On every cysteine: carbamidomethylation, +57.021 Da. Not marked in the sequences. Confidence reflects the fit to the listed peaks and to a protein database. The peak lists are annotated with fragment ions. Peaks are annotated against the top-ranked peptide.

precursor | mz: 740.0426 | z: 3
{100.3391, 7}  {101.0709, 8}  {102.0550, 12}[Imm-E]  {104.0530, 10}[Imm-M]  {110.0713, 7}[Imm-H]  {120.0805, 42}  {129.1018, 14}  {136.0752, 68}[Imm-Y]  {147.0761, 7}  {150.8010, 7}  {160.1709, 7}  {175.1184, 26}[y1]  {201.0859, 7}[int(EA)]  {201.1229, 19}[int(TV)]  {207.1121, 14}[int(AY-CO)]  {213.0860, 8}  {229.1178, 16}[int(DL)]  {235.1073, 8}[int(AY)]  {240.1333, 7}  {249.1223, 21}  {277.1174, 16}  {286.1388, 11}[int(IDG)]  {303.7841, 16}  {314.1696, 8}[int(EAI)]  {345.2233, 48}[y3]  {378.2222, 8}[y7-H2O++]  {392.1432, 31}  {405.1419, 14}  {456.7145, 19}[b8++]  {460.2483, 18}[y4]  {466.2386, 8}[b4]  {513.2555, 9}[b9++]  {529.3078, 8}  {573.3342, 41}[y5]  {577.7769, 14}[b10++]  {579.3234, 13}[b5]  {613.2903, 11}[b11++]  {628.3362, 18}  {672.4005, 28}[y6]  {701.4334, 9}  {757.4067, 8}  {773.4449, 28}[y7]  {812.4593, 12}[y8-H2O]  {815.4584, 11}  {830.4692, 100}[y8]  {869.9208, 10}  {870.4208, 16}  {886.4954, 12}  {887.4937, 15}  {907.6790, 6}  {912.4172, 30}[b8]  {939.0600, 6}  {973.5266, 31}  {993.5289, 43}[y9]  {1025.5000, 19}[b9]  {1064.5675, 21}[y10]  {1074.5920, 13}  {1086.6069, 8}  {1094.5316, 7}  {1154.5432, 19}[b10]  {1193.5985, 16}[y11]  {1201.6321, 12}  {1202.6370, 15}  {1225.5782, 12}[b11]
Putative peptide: KHEAIMSDLEAYGTVIDGLR
Conf.: 99%
Chemical formula: C96H156N26O32S
Intensity explained: 64%
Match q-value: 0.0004
Source protein: Spectrin alpha chain, non-erythrocytic 1-like (LOC116308157, A0A6P8J9G7)
Location: 934-953
Observed mass: 2217.106 Da
Order taken from the database: K1-A4, M6-D8, G18-L19

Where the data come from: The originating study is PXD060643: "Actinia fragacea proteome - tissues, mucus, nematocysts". The material is from Actinia fragacea. The sample: extract: SDT buffer protein extract, trypsin digest. Enzymatic digestion was performed using trypsin. The peptide ions were fragmented by HCD; the mass spectrometer was Q Exactive HF.